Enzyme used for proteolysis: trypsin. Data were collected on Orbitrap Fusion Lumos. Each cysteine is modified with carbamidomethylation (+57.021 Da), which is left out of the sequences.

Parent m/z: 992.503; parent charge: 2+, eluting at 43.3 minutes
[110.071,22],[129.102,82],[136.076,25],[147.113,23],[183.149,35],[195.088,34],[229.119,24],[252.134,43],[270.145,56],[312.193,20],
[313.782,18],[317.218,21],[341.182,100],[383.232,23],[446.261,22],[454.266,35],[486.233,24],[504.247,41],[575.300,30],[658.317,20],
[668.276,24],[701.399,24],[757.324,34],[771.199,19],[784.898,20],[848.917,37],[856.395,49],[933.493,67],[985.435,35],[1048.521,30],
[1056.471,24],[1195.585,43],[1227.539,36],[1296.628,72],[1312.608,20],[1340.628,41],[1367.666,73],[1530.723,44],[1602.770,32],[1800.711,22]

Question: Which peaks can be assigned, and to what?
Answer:
147.113  y1
317.218  y3
446.261  y4
575.300  y5
933.493  y9
1048.521  y10
1195.585  y11
1296.628  y12
1367.666  y13
1530.723  y14
312.193  b3
383.232  b4
454.266  b5
129.102  y1-H2O
183.149  a2
252.134  internal PTA-H2O
270.145  internal PTA
341.182  internal PTAA
504.247  internal PTAAY
136.076  immonium Y

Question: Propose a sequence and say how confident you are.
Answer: IPTAAYATFDGTTVEEGLK
Certainty: 99%

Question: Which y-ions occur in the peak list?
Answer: y1, y3, y4, y5, y9, y10, y11, y12, y13 and y14.